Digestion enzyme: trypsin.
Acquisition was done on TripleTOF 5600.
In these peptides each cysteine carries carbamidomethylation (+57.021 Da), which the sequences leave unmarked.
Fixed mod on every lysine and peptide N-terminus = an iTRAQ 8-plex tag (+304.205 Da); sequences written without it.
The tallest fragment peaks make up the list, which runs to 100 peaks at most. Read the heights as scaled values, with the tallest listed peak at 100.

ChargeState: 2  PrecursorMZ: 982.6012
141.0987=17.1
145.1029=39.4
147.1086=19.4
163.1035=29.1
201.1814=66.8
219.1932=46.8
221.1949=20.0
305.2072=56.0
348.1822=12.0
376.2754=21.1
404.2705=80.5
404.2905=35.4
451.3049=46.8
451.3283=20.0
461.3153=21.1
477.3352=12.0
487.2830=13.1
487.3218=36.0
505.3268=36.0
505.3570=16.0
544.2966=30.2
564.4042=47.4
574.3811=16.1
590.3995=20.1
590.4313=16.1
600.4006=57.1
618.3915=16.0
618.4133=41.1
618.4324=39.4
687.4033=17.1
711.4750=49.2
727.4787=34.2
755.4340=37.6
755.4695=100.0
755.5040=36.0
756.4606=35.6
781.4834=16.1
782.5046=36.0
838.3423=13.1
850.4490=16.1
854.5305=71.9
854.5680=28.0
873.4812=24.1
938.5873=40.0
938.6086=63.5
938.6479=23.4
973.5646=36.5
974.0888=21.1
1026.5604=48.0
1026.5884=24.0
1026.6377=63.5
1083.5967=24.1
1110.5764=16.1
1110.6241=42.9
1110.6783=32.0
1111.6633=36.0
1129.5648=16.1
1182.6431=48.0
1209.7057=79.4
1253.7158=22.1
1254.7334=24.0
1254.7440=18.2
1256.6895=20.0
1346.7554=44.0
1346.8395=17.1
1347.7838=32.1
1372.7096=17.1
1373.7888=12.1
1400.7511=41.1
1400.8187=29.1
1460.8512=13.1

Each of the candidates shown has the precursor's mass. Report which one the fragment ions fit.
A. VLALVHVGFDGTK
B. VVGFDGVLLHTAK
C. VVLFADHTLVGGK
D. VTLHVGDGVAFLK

VTLHVGDGVAFLK, choice D.

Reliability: 0.99
Matched peaks: 477.34 = a2, 487.32 = b2-18, 505.33 = b2, 564.40 = y2, 600.40 = b3-18, 618.41 = b3, 711.48 = y3, 727.48 = a4, 755.47 = b4, 782.50 = y4, 854.53 = b5, 938.59 = y6, 974.09 = parent-17^2, 1026.59 = b7, 1083.60 = b8, 1110.62 = y8, 1209.71 = y9, 1253.72 = b10, 1346.76 = y10